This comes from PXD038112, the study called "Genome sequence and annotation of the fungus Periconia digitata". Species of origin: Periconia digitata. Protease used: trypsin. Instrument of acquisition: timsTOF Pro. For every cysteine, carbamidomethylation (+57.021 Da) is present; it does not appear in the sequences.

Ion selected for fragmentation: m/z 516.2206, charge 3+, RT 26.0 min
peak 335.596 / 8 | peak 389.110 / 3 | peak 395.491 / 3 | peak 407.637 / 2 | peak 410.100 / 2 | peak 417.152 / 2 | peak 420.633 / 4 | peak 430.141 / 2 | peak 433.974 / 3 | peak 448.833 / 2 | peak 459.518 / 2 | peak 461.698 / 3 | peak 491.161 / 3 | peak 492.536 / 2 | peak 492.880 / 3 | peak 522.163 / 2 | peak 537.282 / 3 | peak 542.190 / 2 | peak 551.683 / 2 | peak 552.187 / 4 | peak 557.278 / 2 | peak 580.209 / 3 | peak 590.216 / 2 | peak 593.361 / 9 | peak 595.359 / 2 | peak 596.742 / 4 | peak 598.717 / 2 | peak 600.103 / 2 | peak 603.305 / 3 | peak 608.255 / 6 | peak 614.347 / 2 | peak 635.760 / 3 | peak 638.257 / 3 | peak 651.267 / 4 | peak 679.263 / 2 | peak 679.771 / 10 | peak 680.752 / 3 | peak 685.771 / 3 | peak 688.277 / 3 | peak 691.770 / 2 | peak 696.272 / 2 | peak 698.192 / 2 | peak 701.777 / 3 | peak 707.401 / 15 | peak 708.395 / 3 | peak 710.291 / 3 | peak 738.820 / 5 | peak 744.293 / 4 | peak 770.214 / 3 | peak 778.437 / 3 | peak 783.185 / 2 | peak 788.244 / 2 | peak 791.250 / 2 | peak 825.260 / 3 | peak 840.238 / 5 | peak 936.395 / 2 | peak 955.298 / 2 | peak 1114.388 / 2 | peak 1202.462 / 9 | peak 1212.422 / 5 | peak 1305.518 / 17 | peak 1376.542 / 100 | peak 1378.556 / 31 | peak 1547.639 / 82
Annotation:
| m/z | ion |
|---|---|
| 593.361 | y5 |
| 707.401 | y6 +N |
| 778.437 | y7 +A |
| 1305.518 | y11 |
| 1376.542 | y12 +A |
| 459.518 | y12^3 |
| 492.536 | y13^3 +V |
| 840.238 | b8 |
| 679.771 | y12-H2O^2 |
| 417.152 | CAAN internal |
Possible sequences:
  AVANECAANFISVK + an iron(III) ion in place of three protons (+52.911 Da) (site open) | 40%